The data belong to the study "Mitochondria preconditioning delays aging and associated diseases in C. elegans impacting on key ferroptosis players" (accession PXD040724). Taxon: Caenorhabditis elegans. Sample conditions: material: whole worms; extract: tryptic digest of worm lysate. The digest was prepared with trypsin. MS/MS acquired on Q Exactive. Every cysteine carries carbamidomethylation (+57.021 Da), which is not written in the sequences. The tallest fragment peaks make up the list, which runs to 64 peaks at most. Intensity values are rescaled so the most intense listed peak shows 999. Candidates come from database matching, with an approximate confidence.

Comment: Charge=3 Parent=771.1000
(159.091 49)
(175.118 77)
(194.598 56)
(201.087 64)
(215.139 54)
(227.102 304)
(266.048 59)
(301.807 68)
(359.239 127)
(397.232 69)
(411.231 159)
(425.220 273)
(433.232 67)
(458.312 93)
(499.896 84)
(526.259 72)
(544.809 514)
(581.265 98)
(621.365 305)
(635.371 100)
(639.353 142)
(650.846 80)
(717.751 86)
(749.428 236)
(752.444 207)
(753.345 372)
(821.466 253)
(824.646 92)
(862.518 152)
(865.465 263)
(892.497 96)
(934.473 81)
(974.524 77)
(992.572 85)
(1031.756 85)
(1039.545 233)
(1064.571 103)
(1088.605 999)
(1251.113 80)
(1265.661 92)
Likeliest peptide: LAPPMVTLLSAEPEIQYVALR
How sure: very likely, 90%
Modified residues: none
Theoretical neutral mass: 2310.2657 Da
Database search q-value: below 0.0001
Protein: AP complex subunit beta (apb-1, Q9N4F3)
Protein positions: 281-301
Species: Caenorhabditis elegans
Precursor neutral mass: 2310.278 Da
Residues whose order the peaks leave open: L1-E12, P13-E14, A19-L20
Peak annotations:
(159.091 49) <?>
(175.118 77) <y1>
(194.598 56) <?>
(201.087 64) <AE internal>
(215.139 54) <TL internal>
(227.102 304) <EP internal>
(266.048 59) <?>
(301.807 68) <?>
(359.239 127) <y3>
(397.232 69) <?>
(411.231 159) <?>
(425.220 273) <PPMV internal>
(433.232 67) <?>
(458.312 93) <y4>
(499.896 84) <?>
(526.259 72) <?>
(544.809 514) <y9++>
(581.265 98) <?>
(621.365 305) <y5>
(635.371 100) <?>
(639.353 142) <PPMVTL internal>
(650.846 80) <?>
(717.751 86) <?>
(749.428 236) <y6>
(752.444 207) <?>
(753.345 372) <?>
(821.466 253) <?>
(824.646 92) <?>
(862.518 152) <y7>
(865.465 263) <?>
(892.497 96) <y16-H2O++>
(934.473 81) <?>
(974.524 77) <y8-NH3>
(992.572 85) <?>
(1031.756 85) <?>
(1039.545 233) <?>
(1064.571 103) <?>
(1088.605 999) <y9>
(1251.113 80) <?>
(1265.661 92) <?>